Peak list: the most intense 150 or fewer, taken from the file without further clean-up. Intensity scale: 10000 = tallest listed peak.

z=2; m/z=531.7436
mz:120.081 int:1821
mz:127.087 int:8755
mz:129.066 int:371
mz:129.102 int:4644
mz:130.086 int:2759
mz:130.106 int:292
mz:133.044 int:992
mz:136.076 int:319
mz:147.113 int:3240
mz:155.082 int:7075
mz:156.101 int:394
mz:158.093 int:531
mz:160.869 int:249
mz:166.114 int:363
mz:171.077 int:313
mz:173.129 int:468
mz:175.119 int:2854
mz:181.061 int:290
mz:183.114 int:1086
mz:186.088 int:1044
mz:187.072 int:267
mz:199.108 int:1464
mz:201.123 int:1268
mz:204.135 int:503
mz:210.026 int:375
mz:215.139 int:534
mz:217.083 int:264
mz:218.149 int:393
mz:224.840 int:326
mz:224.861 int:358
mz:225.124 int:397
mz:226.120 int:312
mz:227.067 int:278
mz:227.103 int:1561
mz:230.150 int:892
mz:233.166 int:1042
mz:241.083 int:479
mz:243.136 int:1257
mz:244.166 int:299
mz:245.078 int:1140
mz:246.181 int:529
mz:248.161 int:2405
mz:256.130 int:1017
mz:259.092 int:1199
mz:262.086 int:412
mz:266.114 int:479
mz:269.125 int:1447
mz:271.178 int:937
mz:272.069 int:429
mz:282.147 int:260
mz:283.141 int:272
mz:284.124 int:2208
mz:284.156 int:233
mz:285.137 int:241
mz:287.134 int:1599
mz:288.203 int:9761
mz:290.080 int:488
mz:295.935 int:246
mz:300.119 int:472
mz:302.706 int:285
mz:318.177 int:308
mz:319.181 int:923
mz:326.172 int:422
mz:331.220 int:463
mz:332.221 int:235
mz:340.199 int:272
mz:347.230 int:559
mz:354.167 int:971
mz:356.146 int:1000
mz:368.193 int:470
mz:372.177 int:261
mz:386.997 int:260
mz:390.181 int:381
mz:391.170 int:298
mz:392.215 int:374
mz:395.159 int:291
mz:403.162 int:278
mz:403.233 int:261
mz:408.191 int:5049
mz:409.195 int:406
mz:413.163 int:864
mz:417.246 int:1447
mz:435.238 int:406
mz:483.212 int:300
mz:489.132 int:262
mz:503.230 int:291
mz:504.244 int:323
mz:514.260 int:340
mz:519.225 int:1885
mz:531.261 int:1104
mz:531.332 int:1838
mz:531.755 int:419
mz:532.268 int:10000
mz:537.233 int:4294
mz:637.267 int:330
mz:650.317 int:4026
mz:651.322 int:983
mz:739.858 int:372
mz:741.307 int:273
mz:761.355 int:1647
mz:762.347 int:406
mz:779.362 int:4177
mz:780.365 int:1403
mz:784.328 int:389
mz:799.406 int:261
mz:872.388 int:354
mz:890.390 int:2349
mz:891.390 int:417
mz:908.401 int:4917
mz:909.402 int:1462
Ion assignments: y1 147.113 | y2 248.161 | y3 408.191 | y4 537.233 | y4++ 269.125 | y5 650.317 | y6 779.362 | y6++ 390.181 | y7 908.401 | y8++ 503.230 | b2 155.082 | b3 284.124 | b4 413.163 | y1-H2O 129.102 | y1-NH3 130.086 | y2-H2O 230.150 | y3-NH3 391.170 | y4-H2O 519.225 | y6-H2O 761.355 | y7-H2O 890.390 | b3-H2O 266.114 | b4-H2O 395.159 | a2 127.087 | a3 256.130 | int PE-CO 199.108 | int EI-CO 215.139 | int EI-H2O 225.124 | int PE 227.103 | int EE-H2O 241.083 | int EI 243.136 | int EE 259.092 | int C(cam)T 262.086 | int EC(cam)-H2O 272.069 | int EC(cam) 290.080 | int EEI-H2O 354.167 | int PEE 356.146 | int EEI 372.177 | int IEC(cam) 403.162 | imm. C(cam) 133.044 | y1-H2O iso1 130.106 | y3 iso1 409.195 | y5 iso1 651.322 | y6 iso1 780.365 | y7-H2O iso1 891.390 | y7 iso1 909.402
Sequence: GPEEIEC(cam)TK, 99%
Modified residues: carbamidomethylation on C7
Formula: C43H71N11O18S
Calculated mass: 1061.4699 Da
Precursor mass error: +2.6 ppm
Share of listed intensity explained: 60%
Bonds covered: 8 of 8
Taxon: Homo sapiens
Observed mass: 1061.473 Da
Cleavage: one end was not made by the enzyme
Stretches of unproven order: none

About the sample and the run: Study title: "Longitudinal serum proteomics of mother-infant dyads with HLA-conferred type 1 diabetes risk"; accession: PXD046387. The sample was taken from Homo sapiens. Conditions of this sample: material: serum; clinical group: HLA-conferred type 1 diabetes risk. Protease: trypsin. MS2 spectra: HCD, acquired on Q Exactive HF.